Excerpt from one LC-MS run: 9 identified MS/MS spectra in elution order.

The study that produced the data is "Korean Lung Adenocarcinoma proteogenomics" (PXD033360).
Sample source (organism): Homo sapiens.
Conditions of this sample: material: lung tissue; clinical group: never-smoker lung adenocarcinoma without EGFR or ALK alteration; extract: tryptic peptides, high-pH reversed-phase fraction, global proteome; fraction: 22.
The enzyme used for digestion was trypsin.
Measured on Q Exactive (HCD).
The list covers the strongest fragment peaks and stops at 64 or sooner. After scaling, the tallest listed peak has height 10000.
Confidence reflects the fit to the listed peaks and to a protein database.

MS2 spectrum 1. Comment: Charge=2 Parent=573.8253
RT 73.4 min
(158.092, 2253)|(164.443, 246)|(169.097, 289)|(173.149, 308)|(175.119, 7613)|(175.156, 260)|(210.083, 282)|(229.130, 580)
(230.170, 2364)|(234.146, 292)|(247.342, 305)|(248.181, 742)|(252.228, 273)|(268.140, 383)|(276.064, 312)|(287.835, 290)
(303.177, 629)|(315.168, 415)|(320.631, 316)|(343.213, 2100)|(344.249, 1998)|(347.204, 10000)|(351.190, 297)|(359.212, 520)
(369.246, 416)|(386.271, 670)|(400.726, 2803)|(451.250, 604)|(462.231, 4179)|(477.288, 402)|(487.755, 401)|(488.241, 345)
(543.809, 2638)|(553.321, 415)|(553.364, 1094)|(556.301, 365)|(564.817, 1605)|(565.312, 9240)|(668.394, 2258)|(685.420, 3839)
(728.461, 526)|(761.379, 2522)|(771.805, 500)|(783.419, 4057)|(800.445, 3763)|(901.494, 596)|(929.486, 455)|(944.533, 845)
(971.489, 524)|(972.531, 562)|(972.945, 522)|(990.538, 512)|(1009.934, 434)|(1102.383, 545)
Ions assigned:
175.119 y(1) +R
347.204 y(3) +TA
462.231 y(4) +D
761.379 y(7) +ALD
386.271 b(1) +[TMT6plex]-R
685.420 b(4) +ALD
343.213 b(4) 2+
800.445 b(5) +D
400.726 b(5) 2+
901.494 b(6) +T
451.250 b(6) 2+
972.531 b(7) +A
158.092 y(1)-NH3
229.130 y(2)-NH3
553.364 b(3)-NH3
668.394 b(4)-NH3
783.419 b(5)-NH3
944.533 a(7)
564.817 prec-H2O 2+
565.312 prec-NH3 2+
230.170 whole tag
Possible identities:
  [TMT6plex]-RALDDTAR, fairly confident, 90%
Explained intensity: 79% | Backbone bonds with an ion: 5 of 7

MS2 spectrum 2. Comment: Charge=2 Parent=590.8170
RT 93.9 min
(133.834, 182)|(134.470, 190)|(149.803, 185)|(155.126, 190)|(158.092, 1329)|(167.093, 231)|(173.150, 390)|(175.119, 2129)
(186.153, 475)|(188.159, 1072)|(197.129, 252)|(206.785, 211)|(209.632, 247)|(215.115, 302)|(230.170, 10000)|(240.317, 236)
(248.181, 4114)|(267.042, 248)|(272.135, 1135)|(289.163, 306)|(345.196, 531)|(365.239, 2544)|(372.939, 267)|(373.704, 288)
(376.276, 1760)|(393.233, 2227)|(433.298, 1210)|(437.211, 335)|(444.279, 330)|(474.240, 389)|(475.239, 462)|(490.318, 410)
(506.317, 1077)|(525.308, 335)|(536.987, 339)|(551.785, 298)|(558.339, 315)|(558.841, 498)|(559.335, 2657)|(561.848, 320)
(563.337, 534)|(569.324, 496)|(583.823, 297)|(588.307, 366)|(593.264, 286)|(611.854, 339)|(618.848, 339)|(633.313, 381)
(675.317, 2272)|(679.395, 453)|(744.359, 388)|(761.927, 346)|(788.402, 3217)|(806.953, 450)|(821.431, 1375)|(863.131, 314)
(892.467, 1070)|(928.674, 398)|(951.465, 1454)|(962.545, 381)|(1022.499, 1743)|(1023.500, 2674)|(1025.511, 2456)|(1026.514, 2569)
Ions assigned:
175.119 y(1) +R
289.163 y(3) +GG
474.240 y(6) +GGA
675.317 y(9) +GGS
788.402 y(10) +L
393.233 b(1) +[TMT6plex]-Y
506.317 b(2) +L
563.337 b(3) +G
821.431 b(7)
892.467 b(8) +A
158.092 y(1)-NH3
215.115 y(2)-NH3
272.135 y(3)-NH3
365.239 a(1)
230.170 whole tag
Possible identities:
  [TMT6plex]-YLGGSGGAGGR, confident, 99%
Explained intensity: 46% | Backbone bonds with an ion: 7 of 10

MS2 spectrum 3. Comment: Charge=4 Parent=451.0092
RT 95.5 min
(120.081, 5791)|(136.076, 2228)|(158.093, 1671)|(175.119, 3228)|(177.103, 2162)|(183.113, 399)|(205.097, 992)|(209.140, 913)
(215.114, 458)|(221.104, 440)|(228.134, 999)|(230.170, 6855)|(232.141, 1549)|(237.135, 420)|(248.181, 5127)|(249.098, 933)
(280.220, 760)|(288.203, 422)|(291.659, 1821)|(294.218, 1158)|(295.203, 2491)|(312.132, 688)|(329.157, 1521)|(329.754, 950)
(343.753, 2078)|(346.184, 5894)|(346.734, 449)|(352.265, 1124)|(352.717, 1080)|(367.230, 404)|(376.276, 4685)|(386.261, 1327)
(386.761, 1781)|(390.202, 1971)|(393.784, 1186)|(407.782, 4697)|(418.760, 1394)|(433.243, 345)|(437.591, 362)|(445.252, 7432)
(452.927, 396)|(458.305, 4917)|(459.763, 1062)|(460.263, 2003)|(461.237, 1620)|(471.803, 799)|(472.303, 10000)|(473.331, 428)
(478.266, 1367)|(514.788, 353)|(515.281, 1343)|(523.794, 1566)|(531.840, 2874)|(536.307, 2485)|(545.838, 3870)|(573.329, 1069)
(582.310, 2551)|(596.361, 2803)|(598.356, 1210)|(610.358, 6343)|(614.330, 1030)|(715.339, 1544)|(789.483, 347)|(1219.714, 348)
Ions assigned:
175.119 y(1) +R
232.141 y(2) +G
346.184 y(3) +N
445.252 y(4) +V
582.310 y(5) +H
291.659 y(5) 2+
294.218 b(1) 2+ +[TMT6plex]-K[TMT6plex]
343.753 b(2) 2+ +V
407.782 b(3) 2+ +Q
472.303 b(4) 2+ +E
545.838 b(5) 2+ +F
1219.714 b(6) +E
610.358 b(6) 2+
452.927 b(7) 3+ +H
158.093 y(1)-NH3
215.114 y(2)-NH3
329.157 y(3)-NH3
209.140 internal HV-CO
228.134 internal VQ
237.135 internal HV
120.081 Imm-F
230.170 whole tag
Possible identities:
  [TMT6plex]-K[TMT6plex]VQEFEHVNGR, confident, 99%
Explained intensity: 53% | Backbone bonds with an ion: 10 of 10

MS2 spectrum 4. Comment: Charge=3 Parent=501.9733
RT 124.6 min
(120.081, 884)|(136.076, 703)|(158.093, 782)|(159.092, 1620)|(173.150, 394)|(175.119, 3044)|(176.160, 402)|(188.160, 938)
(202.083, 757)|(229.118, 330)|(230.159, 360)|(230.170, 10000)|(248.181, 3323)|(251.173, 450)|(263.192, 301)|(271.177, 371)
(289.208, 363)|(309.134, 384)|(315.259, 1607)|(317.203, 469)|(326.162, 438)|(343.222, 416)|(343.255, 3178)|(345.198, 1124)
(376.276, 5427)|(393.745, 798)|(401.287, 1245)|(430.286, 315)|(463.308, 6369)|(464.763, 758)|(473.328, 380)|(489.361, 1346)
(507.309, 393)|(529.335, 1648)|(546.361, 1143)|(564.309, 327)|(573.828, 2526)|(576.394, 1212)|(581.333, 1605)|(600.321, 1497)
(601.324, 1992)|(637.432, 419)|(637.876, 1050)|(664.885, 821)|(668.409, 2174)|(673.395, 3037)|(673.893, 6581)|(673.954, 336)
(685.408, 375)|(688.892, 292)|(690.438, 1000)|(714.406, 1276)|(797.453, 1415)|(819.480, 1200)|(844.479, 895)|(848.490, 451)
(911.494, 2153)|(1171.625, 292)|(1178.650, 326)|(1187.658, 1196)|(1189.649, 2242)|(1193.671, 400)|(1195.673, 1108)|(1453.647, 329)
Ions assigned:
376.276 y(1) +K[TMT6plex]
463.308 y(2) +S
576.394 y(3) +L
690.438 y(4) +N
819.480 y(5) +E
581.333 y(7) 2+ +WR
343.255 b(1) +[TMT6plex]-L
529.335 b(2) +W
343.222 b(3) 2+ +R
464.763 b(5) 2+ +EN
668.409 b(3)-NH3
797.453 b(4)-NH3
911.494 b(5)-NH3
315.259 a(1)
159.092 Imm-W
230.170 whole tag
Possible identities:
  [TMT6plex]-LWRENLSK[TMT6plex], confident, 99%
Explained intensity: 46% | Backbone bonds with an ion: 7 of 7

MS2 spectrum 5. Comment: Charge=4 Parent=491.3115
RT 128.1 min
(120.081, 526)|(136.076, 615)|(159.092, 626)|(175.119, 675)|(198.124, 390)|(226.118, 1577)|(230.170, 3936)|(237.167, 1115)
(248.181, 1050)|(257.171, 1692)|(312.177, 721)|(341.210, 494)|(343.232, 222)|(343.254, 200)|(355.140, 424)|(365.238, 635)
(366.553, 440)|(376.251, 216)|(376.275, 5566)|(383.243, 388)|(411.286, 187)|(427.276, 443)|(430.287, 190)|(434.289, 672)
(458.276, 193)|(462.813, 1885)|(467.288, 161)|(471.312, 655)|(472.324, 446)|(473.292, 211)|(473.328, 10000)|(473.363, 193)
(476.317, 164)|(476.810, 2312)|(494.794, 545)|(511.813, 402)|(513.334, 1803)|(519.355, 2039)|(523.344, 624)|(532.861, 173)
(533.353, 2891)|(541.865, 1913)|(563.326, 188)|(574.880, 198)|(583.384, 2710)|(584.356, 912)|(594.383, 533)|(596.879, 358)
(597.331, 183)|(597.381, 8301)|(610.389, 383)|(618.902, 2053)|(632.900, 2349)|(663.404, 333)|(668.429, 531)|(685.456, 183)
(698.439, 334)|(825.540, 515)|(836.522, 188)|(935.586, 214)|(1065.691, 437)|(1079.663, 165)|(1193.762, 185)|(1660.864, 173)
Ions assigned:
376.275 y(1) +K[TMT6plex]
473.328 y(2) +P
237.167 y(2) 2+
698.439 y(4) +PQ
685.456 b(4)
343.232 b(4) 2+
427.276 b(6) 2+ +PA
476.810 b(7) 2+ +V
1065.691 b(8) +L
533.353 b(8) 2+
1193.762 b(9) +Q
597.381 b(9) 2+
632.900 b(10) 2+ +A
584.356 y(3)-NH3
341.210 y(4)-NH3 2+
668.429 b(4)-NH3
383.243 b(5)-NH3 2+
836.522 b(6)-NH3
935.586 b(7)-NH3
198.124 internal PQ-CO
226.118 internal PQ
230.170 whole tag
Possible identities:
  [TMT6plex]-SVLRPAVLQAPQPK[TMT6plex], confident, 99%
Explained intensity: 60% | Backbone bonds with an ion: 8 of 13

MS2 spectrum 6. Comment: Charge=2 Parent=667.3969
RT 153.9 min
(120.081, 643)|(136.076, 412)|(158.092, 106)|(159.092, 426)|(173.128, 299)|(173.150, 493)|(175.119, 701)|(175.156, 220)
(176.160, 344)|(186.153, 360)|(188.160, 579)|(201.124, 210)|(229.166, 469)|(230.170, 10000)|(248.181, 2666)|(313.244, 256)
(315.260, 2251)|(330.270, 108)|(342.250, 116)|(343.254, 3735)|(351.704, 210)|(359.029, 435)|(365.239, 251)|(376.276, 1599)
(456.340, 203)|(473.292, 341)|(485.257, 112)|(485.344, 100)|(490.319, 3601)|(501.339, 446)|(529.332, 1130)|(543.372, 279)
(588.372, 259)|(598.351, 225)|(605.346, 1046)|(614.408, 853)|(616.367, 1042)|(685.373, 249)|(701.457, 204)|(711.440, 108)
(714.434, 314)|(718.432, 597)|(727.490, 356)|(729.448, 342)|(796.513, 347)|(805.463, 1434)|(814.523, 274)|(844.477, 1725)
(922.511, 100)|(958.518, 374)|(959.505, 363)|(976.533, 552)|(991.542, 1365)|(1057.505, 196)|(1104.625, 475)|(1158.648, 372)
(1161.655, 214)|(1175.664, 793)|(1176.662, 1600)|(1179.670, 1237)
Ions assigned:
376.276 y(1) +K[TMT6plex]
490.319 y(2) +N
605.346 y(3) +D
718.432 y(4) +L
805.463 y(5) +S
991.542 y(6) +W
343.254 b(1) +[TMT6plex]-L
529.332 b(2) +W
616.367 b(3) +S
729.448 b(4) +L
844.477 b(5) +D
958.518 b(6) +N
473.292 y(2)-NH3
598.351 b(3)-H2O
711.440 b(4)-H2O
315.260 a(1)
501.339 a(2)
588.372 a(3)
701.457 a(4)
173.128 internal SL-CO
201.124 internal SL
159.092 Imm-W
230.170 whole tag
Possible identities:
  [TMT6plex]-LWSLDNK[TMT6plex], confident, 99%
Explained intensity: 65% | Backbone bonds with an ion: 6 of 6

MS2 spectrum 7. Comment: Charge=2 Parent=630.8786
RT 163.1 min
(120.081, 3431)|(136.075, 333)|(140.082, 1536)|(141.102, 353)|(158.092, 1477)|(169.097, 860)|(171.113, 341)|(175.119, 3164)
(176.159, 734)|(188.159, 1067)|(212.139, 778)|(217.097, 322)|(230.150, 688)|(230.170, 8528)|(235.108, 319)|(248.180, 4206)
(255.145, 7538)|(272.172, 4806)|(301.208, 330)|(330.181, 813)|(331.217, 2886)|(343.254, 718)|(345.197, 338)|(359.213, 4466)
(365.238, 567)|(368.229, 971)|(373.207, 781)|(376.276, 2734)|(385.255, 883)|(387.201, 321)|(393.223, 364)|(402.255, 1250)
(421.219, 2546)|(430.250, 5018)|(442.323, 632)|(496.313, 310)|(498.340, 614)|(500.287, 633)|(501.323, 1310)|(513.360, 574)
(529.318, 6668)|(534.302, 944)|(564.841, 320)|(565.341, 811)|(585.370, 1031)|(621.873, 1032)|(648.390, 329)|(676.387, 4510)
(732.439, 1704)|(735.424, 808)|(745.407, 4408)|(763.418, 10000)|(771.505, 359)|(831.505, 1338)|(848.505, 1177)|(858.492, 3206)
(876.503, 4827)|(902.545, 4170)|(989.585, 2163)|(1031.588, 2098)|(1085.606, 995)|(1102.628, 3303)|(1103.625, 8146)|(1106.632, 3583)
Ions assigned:
175.119 y(1) +R
272.172 y(2) +P
385.255 y(3) +L
498.340 y(4) +L
585.370 y(5) +S
732.439 y(6) +F
831.505 y(7) +V
902.545 y(8) +A
359.213 b(1) +[TMT6plex]-E
430.250 b(2) +A
529.318 b(3) +V
676.387 b(4) +F
763.418 b(5) +S
876.503 b(6) +L
989.585 b(7) +L
158.092 y(1)-NH3
255.145 y(2)-NH3
368.229 y(3)-NH3
745.407 b(5)-H2O
858.492 b(6)-H2O
331.217 a(1)
402.255 a(2)
501.323 a(3)
648.390 a(4)
735.424 a(5)
848.505 a(6)
621.873 prec-H2O 2+
171.113 internal AV
217.097 internal FS-H2O
235.108 internal FS
120.081 Imm-F
230.170 whole tag
Possible identities:
  [TMT6plex]-EAVFSLLPR, confident, 99%
Explained intensity: 69% | Backbone bonds with an ion: 8 of 8

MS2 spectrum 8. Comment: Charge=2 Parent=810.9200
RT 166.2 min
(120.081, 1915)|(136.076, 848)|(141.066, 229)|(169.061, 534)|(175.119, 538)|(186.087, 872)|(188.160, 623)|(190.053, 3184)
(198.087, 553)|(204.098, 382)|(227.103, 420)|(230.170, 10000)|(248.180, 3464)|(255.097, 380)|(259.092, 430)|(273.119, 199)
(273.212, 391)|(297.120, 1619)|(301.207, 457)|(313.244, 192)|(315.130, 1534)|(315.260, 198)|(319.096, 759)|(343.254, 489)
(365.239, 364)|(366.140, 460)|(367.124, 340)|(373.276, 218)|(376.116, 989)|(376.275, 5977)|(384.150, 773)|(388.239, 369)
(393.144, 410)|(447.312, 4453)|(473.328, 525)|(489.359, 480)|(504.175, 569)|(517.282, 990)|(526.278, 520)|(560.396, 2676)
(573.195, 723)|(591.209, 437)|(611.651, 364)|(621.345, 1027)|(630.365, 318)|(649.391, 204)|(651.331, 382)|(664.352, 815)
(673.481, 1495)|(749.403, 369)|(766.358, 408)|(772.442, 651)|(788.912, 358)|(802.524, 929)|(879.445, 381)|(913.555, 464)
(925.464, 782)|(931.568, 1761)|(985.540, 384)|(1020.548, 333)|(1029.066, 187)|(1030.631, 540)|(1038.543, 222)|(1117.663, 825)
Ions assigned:
376.275 y(1) +K[TMT6plex]
447.312 y(2) +A
560.396 y(3) +L
673.481 y(4) +L
802.524 y(5) +E
931.568 y(6) +E
1030.631 y(7) +V
1117.663 y(8) +S
190.053 b(1) +[Acetyl]-M[Oxidation]
319.096 b(2) +E
376.116 b(3) +G
504.175 b(4) +Q
591.209 b(5) +S
913.555 y(6)-H2O
255.097 b(2)-CH4SO
573.195 b(5)-H2O
273.119 internal GQS
297.120 internal EGQ-H2O
315.130 internal EGQ
230.170 whole tag
Possible identities:
  [Acetyl]-M[Oxidation]EGQSVEELLAK[TMT6plex], confident, 99%
Explained intensity: 61% | Backbone bonds with an ion: 11 of 11

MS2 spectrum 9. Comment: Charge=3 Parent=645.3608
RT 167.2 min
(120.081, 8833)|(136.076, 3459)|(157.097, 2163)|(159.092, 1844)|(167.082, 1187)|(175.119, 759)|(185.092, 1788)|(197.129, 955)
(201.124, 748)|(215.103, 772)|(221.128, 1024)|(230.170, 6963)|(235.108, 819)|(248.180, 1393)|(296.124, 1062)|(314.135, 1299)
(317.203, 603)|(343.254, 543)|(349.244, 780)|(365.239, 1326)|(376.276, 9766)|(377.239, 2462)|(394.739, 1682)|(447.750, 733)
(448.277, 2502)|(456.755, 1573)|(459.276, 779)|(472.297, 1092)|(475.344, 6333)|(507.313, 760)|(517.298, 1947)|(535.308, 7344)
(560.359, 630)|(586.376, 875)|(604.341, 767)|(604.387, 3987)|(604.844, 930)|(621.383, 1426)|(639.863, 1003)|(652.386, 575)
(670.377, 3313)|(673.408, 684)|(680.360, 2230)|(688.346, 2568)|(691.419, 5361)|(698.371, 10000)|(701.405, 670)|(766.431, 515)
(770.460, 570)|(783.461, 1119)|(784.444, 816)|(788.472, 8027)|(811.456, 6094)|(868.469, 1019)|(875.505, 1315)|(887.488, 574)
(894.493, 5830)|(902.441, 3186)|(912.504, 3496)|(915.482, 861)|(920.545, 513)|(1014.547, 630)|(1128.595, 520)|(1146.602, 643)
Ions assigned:
376.276 y(1) +K[TMT6plex]
475.344 y(2) +V
604.387 y(3) +E
691.419 y(4) +S
788.472 y(5) +P
394.739 y(5) 2+
875.505 y(6) +S
377.239 b(1) +[TMT6plex]-F
448.277 b(2) +A
535.308 b(3) +S
698.371 b(4) +Y
811.456 b(5) +L
912.504 b(6) +T
1146.602 b(8) +FS
586.376 y(3)-H2O
673.408 y(4)-H2O
770.460 y(5)-H2O
517.298 b(3)-H2O
680.360 b(4)-H2O
894.493 b(6)-H2O
1128.595 b(8)-H2O
349.244 a(1)
507.313 a(3)
670.377 a(4)
783.461 a(5)
157.097 internal SP-CO
167.082 internal SP-H2O
185.092 internal SP
235.108 internal FS
296.124 internal PSE-H2O
314.135 internal PSE
120.081 Imm-F
136.076 Imm-Y
230.170 whole tag
Possible identities:
  [TMT6plex]-FASYLTFSPSEVK[TMT6plex], confident, 99%
Explained intensity: 79% | Backbone bonds with an ion: 12 of 12